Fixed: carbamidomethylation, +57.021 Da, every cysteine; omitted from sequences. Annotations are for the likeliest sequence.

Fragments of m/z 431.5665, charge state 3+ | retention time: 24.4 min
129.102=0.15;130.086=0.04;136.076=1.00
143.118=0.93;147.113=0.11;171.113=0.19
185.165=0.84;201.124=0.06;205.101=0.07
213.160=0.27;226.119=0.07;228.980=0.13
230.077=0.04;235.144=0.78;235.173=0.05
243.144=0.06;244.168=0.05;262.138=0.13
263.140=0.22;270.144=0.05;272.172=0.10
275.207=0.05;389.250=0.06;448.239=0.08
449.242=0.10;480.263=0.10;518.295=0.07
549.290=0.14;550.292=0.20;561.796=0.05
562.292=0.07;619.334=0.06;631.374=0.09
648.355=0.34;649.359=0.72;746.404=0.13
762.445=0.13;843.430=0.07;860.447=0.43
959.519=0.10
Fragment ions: {"y1": 147.113, "y2": 275.207, "y3": 389.250, "y4": 518.295, "y5": 631.374, "y6": 746.404, "y7": 860.447, "y8": 959.519, "y8²⁺": 480.263, "y9²⁺": 561.796, "b2": 171.113, "y1-H2O": 129.102, "y1-NH3": 130.086, "y7-NH3": 843.430, "a2": 143.118, "internal ND": 230.077, "internal VY-CO": 235.144, "internal NK": 243.144, "internal VY": 263.140, "immonium Y": 136.076}
Interpretation: AVYVNDLENKK (confidence 0.99)
Elemental formula: C57H93N15O19
Calculated monoisotopic mass: 1291.6772 Da
Backbone bonds with an ion: 9 of 10
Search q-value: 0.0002
Precursor neutral mass: 1291.678 Da
Order not shown by the fragments: A1-V2

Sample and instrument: Experimental condition: organism: Metallosphaera javensis; material: whole cells; treatment: none (host monoculture). Digested with trypsin. Data were collected with HCD fragmentation on Orbitrap Exploris 480.